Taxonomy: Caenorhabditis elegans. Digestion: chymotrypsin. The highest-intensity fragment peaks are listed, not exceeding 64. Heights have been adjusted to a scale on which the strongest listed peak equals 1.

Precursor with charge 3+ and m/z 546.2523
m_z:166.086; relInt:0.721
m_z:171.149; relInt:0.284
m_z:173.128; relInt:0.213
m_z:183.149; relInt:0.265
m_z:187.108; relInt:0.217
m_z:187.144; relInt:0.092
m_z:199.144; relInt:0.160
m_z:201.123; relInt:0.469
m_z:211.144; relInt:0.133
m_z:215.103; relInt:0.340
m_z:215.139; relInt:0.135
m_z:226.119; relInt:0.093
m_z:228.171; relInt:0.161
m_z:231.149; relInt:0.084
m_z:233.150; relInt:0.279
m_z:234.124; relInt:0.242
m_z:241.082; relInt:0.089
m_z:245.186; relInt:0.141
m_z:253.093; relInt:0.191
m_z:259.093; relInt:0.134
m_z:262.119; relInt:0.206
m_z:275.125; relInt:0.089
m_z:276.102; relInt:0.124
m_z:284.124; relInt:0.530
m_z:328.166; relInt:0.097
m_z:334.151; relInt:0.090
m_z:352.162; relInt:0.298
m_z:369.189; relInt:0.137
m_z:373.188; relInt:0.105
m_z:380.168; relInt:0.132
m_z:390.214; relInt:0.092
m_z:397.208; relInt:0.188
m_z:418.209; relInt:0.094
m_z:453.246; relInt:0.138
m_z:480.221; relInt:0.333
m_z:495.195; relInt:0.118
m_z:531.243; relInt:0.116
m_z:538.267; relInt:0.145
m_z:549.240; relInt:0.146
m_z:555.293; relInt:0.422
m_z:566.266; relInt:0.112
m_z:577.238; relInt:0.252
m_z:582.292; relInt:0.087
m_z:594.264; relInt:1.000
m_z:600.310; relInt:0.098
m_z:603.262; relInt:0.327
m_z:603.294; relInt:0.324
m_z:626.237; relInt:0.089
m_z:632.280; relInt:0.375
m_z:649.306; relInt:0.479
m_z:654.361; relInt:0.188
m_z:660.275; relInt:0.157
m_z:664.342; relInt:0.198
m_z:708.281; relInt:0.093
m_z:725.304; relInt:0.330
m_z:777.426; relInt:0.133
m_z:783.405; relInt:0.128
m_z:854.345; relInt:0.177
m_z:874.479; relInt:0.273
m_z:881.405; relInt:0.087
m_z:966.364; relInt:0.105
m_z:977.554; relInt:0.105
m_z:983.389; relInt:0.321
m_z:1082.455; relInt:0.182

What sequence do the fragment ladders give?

Precursor record: m/z 546.2523 | charge 3+ | neutral mass 1635.735 Da.

y ions: C-terminus first, starting mass water plus a proton (19.018):
y1 166.086: +147.068 = F
y ion 555.293: +389.207 = a gap, left open
y ion 654.361: +99.068 = V
y ion 783.405: +129.044 = E
Final y -> MH+: 853.34 = a gap, left open

Start at 1.007 (a proton) and follow the b series from the N-terminus:
b2 215.103: +214.096 = a gap that may be D + V (this step gives no order)
b3 352.162: +137.059 = H
b4 480.221: +128.059 = Q
b5 594.264: +114.043 = N
b6 725.304: +131.040 = M
b7 854.345: +129.041 = E
b8 983.389: +129.044 = E
b9 1082.455: +99.066 = V

These singly charged ions give only part of the sequence: [gap 214.096]HQNMEEV[gap 389.207]F.

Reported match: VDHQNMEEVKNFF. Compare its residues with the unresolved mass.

214.096 Da is VD, whose residues add up to 214.095.
389.207 Da is KNF, whose residues add up to 389.206.
Peptide mass: 1635.735 Da (calculated).

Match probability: 99%
Identified fragments: y1 = 166.086; y4 = 555.293; y5 = 654.361; y6 = 783.405; b2 = 215.103; b3 = 352.162; b4 = 480.221; b5 = 594.264; b6 = 725.304; b7 = 854.345; b8 = 983.389; b9 = 1082.455; y4-NH3 = 538.267; b3-H2O = 334.151; b5-NH3 = 577.238; b6-NH3 = 708.281; b8-NH3 = 966.364; a2 = 187.108; a5 = 566.266; int(HQN) = 380.168; int(KNF) = 390.214; int(DHQN) = 495.195